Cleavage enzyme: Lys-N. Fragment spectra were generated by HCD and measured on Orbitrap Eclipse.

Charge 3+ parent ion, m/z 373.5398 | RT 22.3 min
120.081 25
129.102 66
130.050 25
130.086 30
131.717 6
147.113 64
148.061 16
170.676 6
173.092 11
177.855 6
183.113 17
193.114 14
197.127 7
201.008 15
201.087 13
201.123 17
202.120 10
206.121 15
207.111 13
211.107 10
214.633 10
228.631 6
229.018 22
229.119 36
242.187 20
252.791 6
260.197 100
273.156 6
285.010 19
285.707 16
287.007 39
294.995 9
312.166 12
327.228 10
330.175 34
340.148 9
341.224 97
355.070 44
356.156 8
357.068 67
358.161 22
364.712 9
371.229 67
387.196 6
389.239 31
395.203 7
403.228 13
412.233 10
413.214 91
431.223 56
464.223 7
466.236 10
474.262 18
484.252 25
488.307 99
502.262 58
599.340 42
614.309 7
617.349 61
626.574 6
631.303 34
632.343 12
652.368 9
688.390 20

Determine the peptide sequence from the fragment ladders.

The uncharged mass of the precursor at m/z 373.5398 (3+) is 1117.598 Da.

We read the y series from the C-terminus, starting from water plus a proton (19.018):
y1 147.113: +128.095 = K
y2 260.197: +113.084 = L/I
y3 389.239: +129.042 = E
y4 488.307: +99.068 = V
y5 617.349: +129.042 = E
y6 688.390: +71.041 = A
Between the last y ion and the whole peptide (MH+): 430.21 = a gap, left open

b-ion series, N-terminus onward, starting at 1.007 (a proton):
b(n) 273.156: +272.149 = a gap, left open
b(n) 330.175: +57.019 = G
b(n) 431.223: +101.048 = T
b(n) 502.262: +71.039 = A
b(n) 631.303: +129.041 = E

What the steps support is {272.149}GTAEVELK; they leave the rest open. Mass does not tell L from I, so L stands for either.

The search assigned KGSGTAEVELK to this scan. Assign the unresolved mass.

KGS accounts for the 272.149 gap (calc. 272.148).
Total: 1117.598 Da calculated, 1117.598 Da from the precursor.

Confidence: firm
Marked peaks:
129.102 → y1-H2O
130.086 → y1-NH3
147.113 → y1
173.092 → int TA
201.087 → int AE
201.123 → int EV-CO
207.111 → b5-H2O 2+
211.107 → int EV-H2O
229.119 → int EV
242.187 → y2-H2O
260.197 → y2
273.156 → b3
312.166 → b4-H2O
330.175 → b4
340.148 → int EVE-H2O
358.161 → int EVE
371.229 → y3-H2O
389.239 → y3
403.228 → a5
413.214 → b5-H2O
431.223 → b5
484.252 → b6-H2O
488.307 → y4
502.262 → b6
599.340 → y5-H2O
617.349 → y5
631.303 → b7
688.390 → y6